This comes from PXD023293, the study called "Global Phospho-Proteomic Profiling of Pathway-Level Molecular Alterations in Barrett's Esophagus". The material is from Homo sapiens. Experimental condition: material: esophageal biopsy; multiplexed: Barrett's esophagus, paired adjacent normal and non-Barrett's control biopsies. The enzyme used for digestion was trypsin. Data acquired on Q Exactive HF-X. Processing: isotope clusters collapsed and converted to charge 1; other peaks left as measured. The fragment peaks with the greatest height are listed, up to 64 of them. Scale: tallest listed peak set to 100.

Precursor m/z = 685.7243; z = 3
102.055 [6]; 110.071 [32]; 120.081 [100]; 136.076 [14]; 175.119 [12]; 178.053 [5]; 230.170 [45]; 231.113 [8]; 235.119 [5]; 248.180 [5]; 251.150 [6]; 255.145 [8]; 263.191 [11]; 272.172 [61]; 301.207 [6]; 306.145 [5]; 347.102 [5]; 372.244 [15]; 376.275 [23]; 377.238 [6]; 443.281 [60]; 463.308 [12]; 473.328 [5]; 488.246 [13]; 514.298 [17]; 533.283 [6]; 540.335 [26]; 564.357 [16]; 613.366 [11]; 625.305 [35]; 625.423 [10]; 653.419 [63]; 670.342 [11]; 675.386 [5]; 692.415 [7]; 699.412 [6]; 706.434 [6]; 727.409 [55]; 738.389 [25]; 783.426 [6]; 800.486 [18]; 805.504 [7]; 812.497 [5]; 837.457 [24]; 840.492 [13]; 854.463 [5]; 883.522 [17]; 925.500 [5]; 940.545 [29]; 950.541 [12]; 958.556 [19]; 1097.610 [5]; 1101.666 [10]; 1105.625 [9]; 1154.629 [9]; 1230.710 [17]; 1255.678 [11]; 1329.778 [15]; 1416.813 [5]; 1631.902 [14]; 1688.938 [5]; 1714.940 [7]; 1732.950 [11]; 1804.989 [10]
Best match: (tmt)-AAAPLFTGFLVLHSEPR
ID confidence: near certain, 99%
Other possibilities: none
Precursor mass error: -0.3 ppm; Source protein: Maestro heat-like repeat-containing protein family member 1 (MROH1, Q8NDA8); Protein's organism: Homo sapiens; Neutral mass: 2054.151 Da; Stretches of unproven order: S14-E15
Ion assignments:
immonium E: 102.06
immonium H: 110.07
immonium F: 120.08
y_1: 175.12
tag ion: 230.17
internal LH: 251.15
y_2-17: 255.15
y_2: 272.17
b_1: 301.21
internal FTG: 306.15
b_2: 372.24
b_3: 443.28
y_4: 488.25
b_4: 540.34
y_5: 625.31
a_5: 625.42
b_5: 653.42
y_6: 738.39
b_6: 800.49
y_7: 837.46
b_7-18: 883.52
b_8-18: 940.55
y_8: 950.54
b_8: 958.56
y_9: 1097.61
b_9: 1105.63
y_10: 1154.63
y_11: 1255.68